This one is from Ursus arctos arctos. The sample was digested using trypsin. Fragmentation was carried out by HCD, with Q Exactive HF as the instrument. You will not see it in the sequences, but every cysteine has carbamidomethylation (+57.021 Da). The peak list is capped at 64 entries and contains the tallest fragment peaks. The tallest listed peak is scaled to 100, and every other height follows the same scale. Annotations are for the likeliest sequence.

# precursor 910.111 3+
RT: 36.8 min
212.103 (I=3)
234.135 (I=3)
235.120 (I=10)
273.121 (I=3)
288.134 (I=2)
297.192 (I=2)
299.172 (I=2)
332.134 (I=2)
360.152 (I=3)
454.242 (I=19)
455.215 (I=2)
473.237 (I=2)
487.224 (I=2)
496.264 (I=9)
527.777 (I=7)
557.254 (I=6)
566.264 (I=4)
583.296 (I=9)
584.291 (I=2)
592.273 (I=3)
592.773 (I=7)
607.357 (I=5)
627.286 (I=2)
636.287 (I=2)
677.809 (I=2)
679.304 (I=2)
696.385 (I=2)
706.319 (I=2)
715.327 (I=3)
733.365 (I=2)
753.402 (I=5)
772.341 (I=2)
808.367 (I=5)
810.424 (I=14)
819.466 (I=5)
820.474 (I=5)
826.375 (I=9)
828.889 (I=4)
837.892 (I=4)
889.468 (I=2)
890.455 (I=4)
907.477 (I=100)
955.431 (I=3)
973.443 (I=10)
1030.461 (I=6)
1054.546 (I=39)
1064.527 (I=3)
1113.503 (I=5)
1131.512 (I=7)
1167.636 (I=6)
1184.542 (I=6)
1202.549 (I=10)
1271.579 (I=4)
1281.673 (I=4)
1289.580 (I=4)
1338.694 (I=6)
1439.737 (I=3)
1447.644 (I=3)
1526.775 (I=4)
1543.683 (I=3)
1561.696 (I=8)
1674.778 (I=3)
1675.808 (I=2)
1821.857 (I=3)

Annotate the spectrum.
496.264 is y4, 583.296 is y5 +S, 696.385 is y6 +L, 753.402 is y7 +G, 810.424 is y8 +G, 907.477 is y9 +P, 454.242 is y9++, 1054.546 is y10 +F, 527.777 is y10++, 1167.636 is y11 +I, 1281.673 is y12 +N, 1338.694 is y13 +G, 1439.737 is y14 +T, 1526.775 is y15 +S, 235.120 is b2 +HP, 592.273 is b5 +DLE, 679.304 is b6 +S, 826.375 is b7 +F, 973.443 is b8 +F, 487.224 is b8++, 1030.461 is b9 +G, 1131.512 is b10 +T, 566.264 is b10++, 1202.549 is b11 +A, 1289.580 is b12 +S, 1447.644 is b14 +TG, 1561.696 is b15 +N, 1674.778 is b16 +I, 837.892 is b16++, 1821.857 is b17 +F, 889.468 is y9-H2O, 890.455 is y9-NH3, 332.134 is b3-H2O, 808.367 is b7-H2O, 955.431 is b8-H2O, 1113.503 is b10-H2O, 557.254 is b10-H2O++, 1184.542 is b11-H2O, 592.773 is b11-H2O++, 1271.579 is b12-H2O, 636.287 is b12-H2O++, 715.327 is b14-H2O++, 1543.683 is b15-H2O, 772.341 is b15-H2O++, 828.889 is b16-H2O++, 212.103 is internal PGG, 273.121 is internal TGN, 360.152 is internal STGN, 455.215 is internal PDLE

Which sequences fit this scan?
HPDLESFFGTASTGNIFPGGLSPSHR (99%)

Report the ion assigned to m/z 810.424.
The identity of the m/z 810.424 peak is y8: the last 8 residues (GGLSPSHR), charge 1+.

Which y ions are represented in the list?
y4, y5, y6, y7, y8, y9, y10, y11, y12, y13, y14 and y15.

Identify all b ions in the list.
b2, b5, b6, b7, b8, b9, b10, b11, b12, b14, b15, b16 and b17.

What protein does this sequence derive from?
Fibrinogen alpha chain (A0A452RFM8, Ursus americanus), residues 709 to 734 (other genes whose proteins hold it: 2).